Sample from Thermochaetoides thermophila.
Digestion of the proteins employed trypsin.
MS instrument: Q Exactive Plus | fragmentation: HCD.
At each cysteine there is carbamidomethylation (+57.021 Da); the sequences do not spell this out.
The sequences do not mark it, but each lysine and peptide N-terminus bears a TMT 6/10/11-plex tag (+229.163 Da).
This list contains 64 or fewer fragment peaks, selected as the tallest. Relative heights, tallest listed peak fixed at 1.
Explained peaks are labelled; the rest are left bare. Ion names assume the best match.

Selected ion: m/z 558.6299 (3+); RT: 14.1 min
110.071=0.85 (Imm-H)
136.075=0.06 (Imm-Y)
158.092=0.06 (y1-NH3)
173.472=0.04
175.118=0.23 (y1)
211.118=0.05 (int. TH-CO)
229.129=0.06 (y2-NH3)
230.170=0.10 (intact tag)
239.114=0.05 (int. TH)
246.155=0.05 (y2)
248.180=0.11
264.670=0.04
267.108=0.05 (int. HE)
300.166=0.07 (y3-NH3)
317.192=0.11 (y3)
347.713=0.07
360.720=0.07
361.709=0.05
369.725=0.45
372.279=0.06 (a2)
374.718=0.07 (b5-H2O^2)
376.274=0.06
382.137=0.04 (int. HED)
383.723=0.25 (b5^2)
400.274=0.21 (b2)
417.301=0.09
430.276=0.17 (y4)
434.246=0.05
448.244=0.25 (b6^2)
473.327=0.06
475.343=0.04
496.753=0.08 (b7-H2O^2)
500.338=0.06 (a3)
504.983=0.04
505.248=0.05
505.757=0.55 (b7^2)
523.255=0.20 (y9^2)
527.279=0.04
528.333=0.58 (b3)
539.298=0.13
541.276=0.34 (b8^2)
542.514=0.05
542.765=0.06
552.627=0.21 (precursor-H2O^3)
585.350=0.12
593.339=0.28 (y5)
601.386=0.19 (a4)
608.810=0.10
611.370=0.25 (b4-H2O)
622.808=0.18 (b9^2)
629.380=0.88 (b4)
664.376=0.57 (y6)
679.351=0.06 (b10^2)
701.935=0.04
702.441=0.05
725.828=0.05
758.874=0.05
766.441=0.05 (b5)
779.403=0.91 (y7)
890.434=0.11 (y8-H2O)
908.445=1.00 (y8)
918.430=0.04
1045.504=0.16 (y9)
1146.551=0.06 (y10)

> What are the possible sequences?
GIQTHEDAYLAAR (near certain, 99%)

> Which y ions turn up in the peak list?
y1, y2, y3, y4, y5, y6, y7, y8, y9 and y10.

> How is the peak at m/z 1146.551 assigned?
Identity of m/z 1146.551: y10 - the last 10 residues (THEDAYLAAR), charge 1+.

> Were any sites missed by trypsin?
Missed cleavages: none.

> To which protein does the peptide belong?
L-lactate dehydrogenase (cytochrome) (CTHT_0003700, G0RZP5, Chaetomium thermophilum), residues 380 to 392.